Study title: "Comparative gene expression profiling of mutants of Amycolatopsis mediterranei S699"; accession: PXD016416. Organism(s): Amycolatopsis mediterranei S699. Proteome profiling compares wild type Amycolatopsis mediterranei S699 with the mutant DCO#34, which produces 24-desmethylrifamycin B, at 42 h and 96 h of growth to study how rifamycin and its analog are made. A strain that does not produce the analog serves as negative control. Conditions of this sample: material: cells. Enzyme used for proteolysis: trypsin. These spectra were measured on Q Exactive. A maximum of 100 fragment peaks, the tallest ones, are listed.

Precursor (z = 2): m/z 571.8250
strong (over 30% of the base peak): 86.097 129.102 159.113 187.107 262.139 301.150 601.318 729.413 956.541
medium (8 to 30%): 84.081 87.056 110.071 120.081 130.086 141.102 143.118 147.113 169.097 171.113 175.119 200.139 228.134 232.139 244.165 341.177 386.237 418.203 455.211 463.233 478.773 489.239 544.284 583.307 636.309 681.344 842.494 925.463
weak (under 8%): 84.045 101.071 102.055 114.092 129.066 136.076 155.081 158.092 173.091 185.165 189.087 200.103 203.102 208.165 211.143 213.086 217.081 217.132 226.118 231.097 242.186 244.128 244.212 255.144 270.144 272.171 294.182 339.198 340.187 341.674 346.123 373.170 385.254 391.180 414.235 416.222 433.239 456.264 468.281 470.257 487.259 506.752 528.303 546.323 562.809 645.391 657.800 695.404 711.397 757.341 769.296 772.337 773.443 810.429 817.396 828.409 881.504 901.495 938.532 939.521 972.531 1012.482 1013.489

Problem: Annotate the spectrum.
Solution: 84.045 = imm E-H2O, 84.081 = imm K-NH3, 86.097 = imm L/I, 87.056 = imm N, 102.055 = imm E, 129.102 = y1-H2O, 130.086 = y1-NH3, 147.113 = y1, 159.113 = a2, 169.097 = b2-H2O, 187.107 = b2, 200.139 = internal-NI-CO, 211.143 = internal-PL, 228.134 = internal-NI, 242.186 = internal-IK, 244.128 = y2-H2O, 262.139 = y2, 301.150 = b3, 340.187 = internal-PLE, 373.170 = y3-H2O, 386.237 = a4, 391.180 = y3, 414.235 = b4, 455.211 = internal-PLED, 468.281 = internal-KPLE, 470.257 = y8-NH3 2+, 478.773 = y8 2+, 528.303 = y9 2+, 583.307 = y5-H2O, 601.318 = y5, 711.397 = y6-H2O, 729.413 = y6, 842.494 = y7, 881.504 = b8, 938.532 = y8-H2O, 939.521 = y8-NH3, 956.541 = y8

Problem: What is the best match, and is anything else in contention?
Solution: SVNIKPLEDK
Chance of being right: 99%
Not ruled out: none

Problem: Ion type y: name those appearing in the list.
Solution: y1, y2, y3, y5, y6, y7, y8 and y9.

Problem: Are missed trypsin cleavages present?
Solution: There are none.

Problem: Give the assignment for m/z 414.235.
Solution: Identity of m/z 414.235: b4 - the first 4 residues (SVNI), charge 1+.